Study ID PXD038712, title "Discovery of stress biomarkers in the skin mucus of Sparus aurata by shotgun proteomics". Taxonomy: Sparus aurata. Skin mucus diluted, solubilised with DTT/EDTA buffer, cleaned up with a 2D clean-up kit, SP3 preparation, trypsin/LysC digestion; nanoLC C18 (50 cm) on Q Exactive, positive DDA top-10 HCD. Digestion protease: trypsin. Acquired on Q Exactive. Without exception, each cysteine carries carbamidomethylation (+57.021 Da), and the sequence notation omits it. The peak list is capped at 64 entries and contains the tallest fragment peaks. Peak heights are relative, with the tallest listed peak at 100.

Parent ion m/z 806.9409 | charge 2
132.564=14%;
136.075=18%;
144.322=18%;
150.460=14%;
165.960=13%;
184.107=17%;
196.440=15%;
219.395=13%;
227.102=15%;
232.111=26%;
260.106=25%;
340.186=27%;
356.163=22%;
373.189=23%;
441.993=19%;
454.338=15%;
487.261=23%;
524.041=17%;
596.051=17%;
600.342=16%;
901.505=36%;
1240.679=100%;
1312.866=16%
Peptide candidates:
  QMLPELTSLLTNPR 90%
Modified residues: none
Elemental formula: C70H121N19O22S
Error: +1.1 ppm
Bond coverage: 5 of 13
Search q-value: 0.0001
Protein: Plakophilin 1 (PKP1, A0A671YI06)
Species: Sparus aurata
Order not shown by the fragments: Q1-M2, P4-L6, T7-L9, T11-R14
Labelled peaks:
487.261 y(4)
600.342 y(5) +L
901.505 y(8) +TSL
1240.679 y(11) +PEL
260.106 b(2) +QM
373.189 b(3) +L
356.163 b(3)-NH3
232.111 a(2)
227.102 internal PE
340.186 internal LPE